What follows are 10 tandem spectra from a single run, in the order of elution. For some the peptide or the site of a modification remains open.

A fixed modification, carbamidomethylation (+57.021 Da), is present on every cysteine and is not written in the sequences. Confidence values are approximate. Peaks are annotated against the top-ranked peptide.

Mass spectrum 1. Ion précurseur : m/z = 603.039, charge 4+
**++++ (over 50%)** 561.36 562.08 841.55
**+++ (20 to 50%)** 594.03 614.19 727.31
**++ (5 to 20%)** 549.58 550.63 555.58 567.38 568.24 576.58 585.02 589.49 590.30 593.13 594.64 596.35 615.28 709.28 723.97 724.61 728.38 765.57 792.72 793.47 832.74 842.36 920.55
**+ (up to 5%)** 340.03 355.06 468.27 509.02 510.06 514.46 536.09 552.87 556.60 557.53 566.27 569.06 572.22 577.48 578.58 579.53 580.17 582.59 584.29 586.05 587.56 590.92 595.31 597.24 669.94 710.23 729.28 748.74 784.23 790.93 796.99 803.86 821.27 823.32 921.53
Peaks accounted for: 468.27 (y4); 792.72 (y14²⁺); 841.55 (y15²⁺); 561.36 (y15³⁺); 727.31 (b6); 920.55 (b16²⁺); 596.35 (b5-H2O); 597.24 (b5-H2O+i)
Top hit: HTYPDLPEYQHAEGNSTAHLK at M+1
Probability correct: 99%
Calculated mass: 2407.1193 Da; Bond coverage: 4 of 20; Residues the ladder does not order: H1-L6, E8-S16, A18-K21

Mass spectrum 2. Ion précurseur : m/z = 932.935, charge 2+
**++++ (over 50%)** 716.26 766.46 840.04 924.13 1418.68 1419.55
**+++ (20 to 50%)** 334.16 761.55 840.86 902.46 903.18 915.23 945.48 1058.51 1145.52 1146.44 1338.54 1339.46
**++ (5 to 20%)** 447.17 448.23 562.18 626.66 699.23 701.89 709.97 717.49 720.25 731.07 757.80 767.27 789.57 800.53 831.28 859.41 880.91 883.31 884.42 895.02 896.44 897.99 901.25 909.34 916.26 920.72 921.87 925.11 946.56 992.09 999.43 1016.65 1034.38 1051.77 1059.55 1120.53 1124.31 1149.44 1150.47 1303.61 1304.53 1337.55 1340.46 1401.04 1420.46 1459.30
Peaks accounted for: 716.26 (y6); 831.28 (y7); 945.48 (y8); 1058.51 (y9); 1145.52 (y10); 1303.61 (y12); 1418.68 (y13); 709.97 (y13²⁺); 766.46 (y14²⁺); 840.04 (y15²⁺); 334.16 (b3); 447.17 (b4); 562.18 (b5); 720.25 (b7); 1034.38 (b10); 1149.44 (b11); 699.23 (y6-NH3); 902.46 (b9-H2O); 924.13 (parent-H2O²⁺); 946.56 (y8+i); 1059.55 (y9+i); 1146.44 (y10+i); 1304.53 (y12+i); 1419.55 (y13+i)
Top hit: DAFIN(deam)GTSLNDPQSQEK
Probability correct: 99%
Calculated mass: 1863.8487 Da; Bond coverage: 9 of 16; Residues the ladder does not order: D1-A2, G6-T7, P12-K17

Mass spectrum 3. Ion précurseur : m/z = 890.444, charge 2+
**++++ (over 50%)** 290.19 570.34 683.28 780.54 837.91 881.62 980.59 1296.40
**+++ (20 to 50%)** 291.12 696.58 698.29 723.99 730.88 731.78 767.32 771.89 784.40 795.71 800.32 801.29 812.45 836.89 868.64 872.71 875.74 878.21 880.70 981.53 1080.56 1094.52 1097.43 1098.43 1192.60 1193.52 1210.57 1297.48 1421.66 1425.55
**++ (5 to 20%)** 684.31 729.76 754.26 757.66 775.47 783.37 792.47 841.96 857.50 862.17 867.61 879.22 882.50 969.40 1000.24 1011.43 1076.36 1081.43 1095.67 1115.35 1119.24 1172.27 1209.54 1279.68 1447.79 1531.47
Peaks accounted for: 570.34 (y5); 683.28 (y6); 812.45 (y7); 980.59 (y9); 1094.52 (y10); 1209.54 (y11); 1296.40 (y12); 1425.55 (y13); 784.40 (y15²⁺); 800.32 (b8); 1097.43 (b11); 1210.57 (b12); 723.99 (b14²⁺); 780.54 (b15²⁺); 837.91 (b16²⁺); 783.37 (b8-NH3); 1080.56 (b11-NH3); 1192.60 (b12-H2O or y11-NH3); 881.62 (parent-H2O²⁺); 684.31 (y6+i); 801.29 (b8+i); 981.53 (y9+i); 1081.43 (b11-NH3+i); 1095.67 (y10+i); 1098.43 (b11+i); 1297.48 (y12+i)
Top hit: LVAAESDNPAEIHVLN(deam)S
Probability correct: 95%
Calculated mass: 1778.8687 Da; Bond coverage: 12 of 16; Residues the ladder does not order: L1-V2, P9-A10, H13-V14

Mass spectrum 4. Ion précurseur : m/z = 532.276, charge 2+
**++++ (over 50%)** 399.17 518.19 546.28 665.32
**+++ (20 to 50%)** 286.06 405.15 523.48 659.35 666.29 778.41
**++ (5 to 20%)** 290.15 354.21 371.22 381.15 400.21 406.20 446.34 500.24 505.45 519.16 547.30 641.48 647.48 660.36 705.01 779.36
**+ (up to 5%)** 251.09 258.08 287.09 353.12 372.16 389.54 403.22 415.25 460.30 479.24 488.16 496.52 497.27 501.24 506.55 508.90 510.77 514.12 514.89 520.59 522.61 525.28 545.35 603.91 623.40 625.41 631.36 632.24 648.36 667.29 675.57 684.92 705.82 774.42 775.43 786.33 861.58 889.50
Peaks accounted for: 290.15 (y2); 405.15 (y3); 518.19 (y4); 665.32 (y5); 778.41 (y6); 446.34 (y7²⁺); 286.06 (b3); 399.17 (b4); 546.28 (b5); 659.35 (b6); 774.42 (b7); 889.50 (b8); 500.24 (y4-H2O); 381.15 (b4-H2O); 258.08 (a3); 371.22 (a4); 631.36 (a6); 523.48 (parent-H2O²⁺); 400.21 (b4+i); 406.20 (y3+i); 519.16 (y4+i); 547.30 (b5+i); 660.36 (b6+i); 666.29 (y5+i); 775.43 (b7+i); 779.36 (y6+i)
Top hit: GDILFIN(deam)DR
Probability correct: 99%
Calculated mass: 1062.5346 Da; Bond coverage: 7 of 8; Residues the ladder does not order: G1-D2

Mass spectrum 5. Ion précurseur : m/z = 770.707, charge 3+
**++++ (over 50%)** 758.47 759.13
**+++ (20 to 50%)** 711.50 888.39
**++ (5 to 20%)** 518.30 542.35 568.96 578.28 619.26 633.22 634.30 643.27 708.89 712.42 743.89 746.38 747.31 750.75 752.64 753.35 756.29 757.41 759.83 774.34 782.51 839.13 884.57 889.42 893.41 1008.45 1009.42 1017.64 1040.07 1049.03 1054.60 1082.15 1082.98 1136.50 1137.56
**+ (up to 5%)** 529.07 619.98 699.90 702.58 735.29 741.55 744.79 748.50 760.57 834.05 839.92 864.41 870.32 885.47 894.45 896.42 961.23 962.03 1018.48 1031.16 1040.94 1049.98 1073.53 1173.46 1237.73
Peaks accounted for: 518.30 (y4); 633.22 (y5); 746.38 (y6); 893.41 (y7); 1008.45 (y8); 1136.50 (y9); 619.26 (y10²⁺); 711.50 (y12²⁺); 834.05 (y14²⁺); 884.57 (y15²⁺); 1049.03 (y19²⁺); 542.35 (b6); 643.27 (b7); 774.34 (b8); 888.39 (b9); 1173.46 (b12); 839.13 (b16²⁺); 896.42 (b17²⁺); 1017.64 (b19²⁺); 1082.15 (b20²⁺); 756.29 (b8-H2O); 759.83 (y13-NH3²⁺ or y13-H2O²⁺); 634.30 (y5+i); 747.31 (y6+i); 889.42 (b9+i); 894.45 (y7+i); 1009.42 (y8+i); 1137.56 (y9+i)
Top hit: VISGGQTMNPSTQDFLDEIEK at M+1
Probability correct: 99%
Calculated mass: 2308.0893 Da; Bond coverage: 14 of 20; Residues the ladder does not order: V1-I2, S3-Q6, P10-S11, E18-I19

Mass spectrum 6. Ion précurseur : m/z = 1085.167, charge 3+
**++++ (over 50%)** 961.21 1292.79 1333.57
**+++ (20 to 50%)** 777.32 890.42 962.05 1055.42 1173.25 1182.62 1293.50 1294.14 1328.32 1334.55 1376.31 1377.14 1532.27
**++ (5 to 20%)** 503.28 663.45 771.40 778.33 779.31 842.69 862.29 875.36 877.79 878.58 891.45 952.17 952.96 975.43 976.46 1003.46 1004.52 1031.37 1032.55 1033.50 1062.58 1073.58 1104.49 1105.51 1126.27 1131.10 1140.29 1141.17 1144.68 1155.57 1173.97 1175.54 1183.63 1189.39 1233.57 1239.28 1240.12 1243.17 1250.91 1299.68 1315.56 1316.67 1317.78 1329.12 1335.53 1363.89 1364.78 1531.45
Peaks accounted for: 503.28 (y5); 777.32 (y7); 890.42 (y8); 1003.46 (y9); 1140.29 (y21²⁺); 1299.68 (y24²⁺); 771.40 (b8); 975.43 (b10); 1062.58 (b11); 1126.27 (b22²⁺); 1182.62 (b23²⁺); 1239.28 (b24²⁺); 1376.31 (b26²⁺); 1131.10 (y21-H2O²⁺); 961.21 (y17²⁺ or b19²⁺); 1315.56 (b14-H2O or y12-H2O); 1333.57 (b14 or y12); 778.33 (y7+i); 891.45 (y8+i); 1004.52 (y9+i)
Top hit: LTGAEAIDGFSN(deam)GVPDDEMACVIINCGGTLR
Probability correct: 35%

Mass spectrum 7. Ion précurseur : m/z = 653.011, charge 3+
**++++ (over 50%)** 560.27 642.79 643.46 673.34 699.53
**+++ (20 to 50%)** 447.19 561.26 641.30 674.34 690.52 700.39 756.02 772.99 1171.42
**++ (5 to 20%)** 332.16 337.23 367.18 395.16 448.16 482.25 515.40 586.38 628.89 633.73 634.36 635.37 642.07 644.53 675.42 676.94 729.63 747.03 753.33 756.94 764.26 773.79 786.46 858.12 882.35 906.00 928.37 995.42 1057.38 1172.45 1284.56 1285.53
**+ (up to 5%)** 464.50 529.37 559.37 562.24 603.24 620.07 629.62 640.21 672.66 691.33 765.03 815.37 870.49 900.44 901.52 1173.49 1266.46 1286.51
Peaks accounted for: 332.16 (y3); 447.19 (y4); 560.27 (y5); 673.34 (y6); 337.23 (y6²⁺); 786.46 (y7); 900.44 (y8); 515.40 (y9²⁺); 772.99 (y14²⁺); 858.12 (y16²⁺); 815.37 (b8); 928.37 (b9); 1057.38 (b10); 529.37 (b10²⁺); 1171.42 (b11); 586.38 (b11²⁺); 1284.56 (b12); 642.79 (b12²⁺); 699.53 (b13²⁺); 756.02 (b14²⁺); 870.49 (b16²⁺); 395.16 (b4-H2O); 482.25 (b5-H2O); 633.73 (b12-H2O²⁺); 690.52 (b13-H2O²⁺); 747.03 (b14-H2O²⁺); 448.16 (y4+i); 561.26 (y5+i); 674.34 (y6+i); 1172.45 (b11+i); 1285.53 (b12+i)
Top hit: ELGLSEDALENLIIN(deam)NAK
Probability correct: 80%
Alternative assignments: ELGLSEDALENLIINN(deam)AK (15%)
Positional isomers that this scan does not fully resolve.

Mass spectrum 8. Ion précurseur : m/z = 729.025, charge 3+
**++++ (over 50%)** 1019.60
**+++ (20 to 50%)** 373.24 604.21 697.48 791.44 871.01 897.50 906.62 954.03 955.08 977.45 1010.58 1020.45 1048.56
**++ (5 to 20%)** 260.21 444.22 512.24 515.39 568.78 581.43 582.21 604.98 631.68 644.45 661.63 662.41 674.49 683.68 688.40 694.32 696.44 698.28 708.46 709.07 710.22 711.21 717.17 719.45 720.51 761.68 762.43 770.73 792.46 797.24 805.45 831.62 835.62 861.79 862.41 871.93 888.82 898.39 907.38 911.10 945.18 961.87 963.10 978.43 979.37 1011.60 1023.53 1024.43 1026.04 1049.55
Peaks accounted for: 260.21 (y2); 373.24 (y3); 444.22 (y4); 515.39 (y5); 644.45 (y6); 791.44 (y7); 862.41 (y8); 977.45 (y9); 1048.56 (y10); 581.43 (y11²⁺); 674.49 (y13²⁺); 805.45 (y15²⁺); 1023.53 (b9); 512.24 (b9²⁺); 568.78 (b10²⁺); 604.21 (b11²⁺); 661.63 (b12²⁺); 697.48 (b13²⁺); 770.73 (b14²⁺); 835.62 (b15²⁺); 871.01 (b16²⁺); 906.62 (b17²⁺); 963.10 (b18²⁺); 1019.60 (b19²⁺); 688.40 (b13-H2O²⁺); 897.50 (b17-H2O²⁺); 954.03 (b18-H2O²⁺); 1010.58 (b19-H2O²⁺); 792.46 (y7+i); 978.43 (y9+i); 1024.43 (b9+i); 1049.55 (y10+i)
Top hit: GMKEEDM(ox)SVIADAFEAALIK at M+1
Probability correct: 50%
Alternative assignments: GM(ox)KEEDMSVIADAFEAALIK at M+1 (50%)
Positional isomers that this scan does not fully resolve.

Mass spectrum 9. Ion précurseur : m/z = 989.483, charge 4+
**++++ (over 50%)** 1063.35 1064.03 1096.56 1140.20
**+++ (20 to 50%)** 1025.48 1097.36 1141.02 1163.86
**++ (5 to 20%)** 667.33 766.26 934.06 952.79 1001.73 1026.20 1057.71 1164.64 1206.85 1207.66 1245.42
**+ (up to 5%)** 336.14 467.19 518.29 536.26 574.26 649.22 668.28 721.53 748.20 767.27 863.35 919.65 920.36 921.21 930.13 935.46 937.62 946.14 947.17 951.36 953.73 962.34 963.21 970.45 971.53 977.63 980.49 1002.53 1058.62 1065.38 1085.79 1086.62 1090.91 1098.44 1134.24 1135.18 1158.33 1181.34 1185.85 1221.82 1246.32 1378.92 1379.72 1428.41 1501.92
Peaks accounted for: 970.45 (y9); 1085.79 (y20²⁺); 1135.18 (y21²⁺); 1378.92 (y26²⁺); 919.65 (y26³⁺); 1428.41 (y27²⁺); 952.79 (y27³⁺); 1001.73 (y28³⁺); 1025.48 (y29³⁺); 1063.35 (y30³⁺); 1096.56 (y31³⁺); 1140.20 (y32³⁺); 1163.86 (y33³⁺); 1206.85 (y34³⁺); 1245.42 (y35³⁺); 336.14 (b3); 536.26 (b5); 667.33 (b6); 766.26 (b7); 951.36 (b9); 1026.20 (y19-H2O²⁺); 649.22 (b6-H2O); 863.35 (b8-NH3); 934.06 (b18-H2O²⁺); 668.28 (b6+i); 767.27 (b7+i)
Top hit: GYDEAMVNAFVDEAATVTLDNIGDKVDEPEAVADLKK at M+2
Probability correct: 85%
Calculated mass: 3951.8936 Da; Bond coverage: 13 of 36; Residues the ladder does not order: G1-Y2, D12-T16, T18-E28, P29-K37

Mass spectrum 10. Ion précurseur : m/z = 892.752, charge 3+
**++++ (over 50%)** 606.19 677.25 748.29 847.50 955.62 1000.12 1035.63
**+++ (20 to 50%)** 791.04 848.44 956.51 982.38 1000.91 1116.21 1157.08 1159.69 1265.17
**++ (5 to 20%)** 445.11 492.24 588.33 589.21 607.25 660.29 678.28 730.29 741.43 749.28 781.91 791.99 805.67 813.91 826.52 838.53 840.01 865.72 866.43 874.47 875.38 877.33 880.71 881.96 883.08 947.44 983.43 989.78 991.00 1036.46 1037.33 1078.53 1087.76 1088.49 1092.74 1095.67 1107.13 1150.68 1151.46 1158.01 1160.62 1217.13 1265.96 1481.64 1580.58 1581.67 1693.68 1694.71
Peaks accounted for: 492.24 (y4); 606.19 (y5); 677.25 (y6); 748.29 (y7); 982.38 (y9); 989.78 (y17²⁺); 1087.76 (y19²⁺); 1116.21 (y20²⁺); 1159.69 (y21²⁺); 445.11 (b4); 1481.64 (b13); 741.43 (b13²⁺); 1580.58 (b14); 791.04 (b14²⁺); 1693.68 (b15); 847.50 (b15²⁺); 1000.12 (b18²⁺); 1035.63 (b19²⁺); 1092.74 (b20²⁺); 1157.08 (b21²⁺); 1265.17 (b23²⁺); 588.33 (y5-H2O); 589.21 (y5-NH3); 660.29 (y6-NH3); 730.29 (y7-H2O); 877.33 (y8-H2O); 1107.13 (y20-H2O²⁺); 1150.68 (y21-H2O²⁺); 781.91 (b14-H2O²⁺); 838.53 (b15-H2O²⁺); 881.96 (b16-H2O²⁺); 955.62 (b17-H2O²⁺); 1078.53 (y19-H2O²⁺ or y10-NH3); 607.25 (y5+i); 678.28 (y6+i); 749.28 (y7+i); 983.43 (y9+i); 1581.67 (b14+i); 1694.71 (b15+i)
Top hit: DELSGPVQDTFYEVISFAANEDTK at M+1
Probability correct: 99%
Calculated mass: 2674.2286 Da; Bond coverage: 13 of 23; Residues the ladder does not order: D1-L3, P6-V7, Q8-E13, S16-F17, D22-T23

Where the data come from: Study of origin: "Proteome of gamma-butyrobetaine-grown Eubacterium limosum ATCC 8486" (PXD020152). In terms of species, the sample is from Eubacterium limosum. Experimental condition: strain: ATCC 8486; genome: CP019962.1; material: cells; treatment: gamma-butyrobetaine as growth substrate; dose: 50 mM; medium: defined anaerobic low salt medium. Digest: trypsin. Data were collected on Orbitrap Fusion. MS2 resolution: low (0.5 m/z tolerance).